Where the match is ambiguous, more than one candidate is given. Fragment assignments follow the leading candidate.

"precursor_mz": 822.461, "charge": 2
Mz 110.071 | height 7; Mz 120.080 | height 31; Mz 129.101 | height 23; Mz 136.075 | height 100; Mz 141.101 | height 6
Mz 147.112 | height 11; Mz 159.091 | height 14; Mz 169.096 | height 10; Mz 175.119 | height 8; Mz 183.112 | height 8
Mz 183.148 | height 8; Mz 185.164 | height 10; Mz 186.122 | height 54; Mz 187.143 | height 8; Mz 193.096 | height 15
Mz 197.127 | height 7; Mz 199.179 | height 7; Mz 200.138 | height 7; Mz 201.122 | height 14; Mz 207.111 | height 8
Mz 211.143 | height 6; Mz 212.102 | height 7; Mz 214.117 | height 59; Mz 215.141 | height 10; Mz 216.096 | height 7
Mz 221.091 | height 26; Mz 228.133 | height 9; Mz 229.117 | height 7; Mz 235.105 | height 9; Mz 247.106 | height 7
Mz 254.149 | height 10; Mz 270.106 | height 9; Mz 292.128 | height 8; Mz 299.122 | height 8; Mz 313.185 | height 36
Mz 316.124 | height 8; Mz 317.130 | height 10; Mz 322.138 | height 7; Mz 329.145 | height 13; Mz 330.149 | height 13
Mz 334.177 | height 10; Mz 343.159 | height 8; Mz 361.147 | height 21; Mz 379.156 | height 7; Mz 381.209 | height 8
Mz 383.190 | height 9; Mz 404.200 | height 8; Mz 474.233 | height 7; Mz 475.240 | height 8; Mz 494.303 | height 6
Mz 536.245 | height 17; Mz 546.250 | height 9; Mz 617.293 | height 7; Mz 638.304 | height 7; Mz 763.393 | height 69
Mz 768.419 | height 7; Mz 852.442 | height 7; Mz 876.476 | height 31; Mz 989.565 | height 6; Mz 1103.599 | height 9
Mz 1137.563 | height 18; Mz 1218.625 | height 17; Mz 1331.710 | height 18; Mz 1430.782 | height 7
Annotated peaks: 136.08 is immonium Y, 763.39 is y7, 214.12 is b2, 186.12 is a2, 313.19 is b3, 876.48 is y8, 129.10 is y1-18, 1331.71 is y12, 1218.63 is y11, 201.12 is y2-17, 147.11 is y1, 1103.60 is y10, 546.25 is internal PGDIY, 228.13 is internal NI, 270.11 is internal PGD, 235.11 is internal YA, 383.19 is internal LPGD, 343.16 is internal LDN, 381.21 is y3, 207.11 is internal YA-28, 183.15 is internal LP-28, 638.30 is b6-17, 200.14 is y2-18, 229.12 is internal LD, 617.29 is internal PGDIYA, 1430.78 is y13, 768.42 is b7, 989.57 is y9, 211.14 is internal LP
Sequence: NVVLDNILPGDIYAK
P(correct): 90%
PTMs: none | Molecular formula: C75H122N18O23 | Monoisotopic mass: 1642.8930 Da | Matched intensity: 60% | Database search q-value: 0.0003 | Neutral mass: 1642.907 Da | Residues the ladder does not order: N1-V2, P9-I12, Y13-A14

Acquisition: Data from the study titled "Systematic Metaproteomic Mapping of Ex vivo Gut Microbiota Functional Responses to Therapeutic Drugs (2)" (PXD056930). Recorded for this sample: organism: human gut metagenome; material: feces (ex vivo cultured gut microbiota). The peptides result from digestion with trypsin. The mass spectrometer used was Orbitrap Exploris 480, with HCD as the fragmentation method.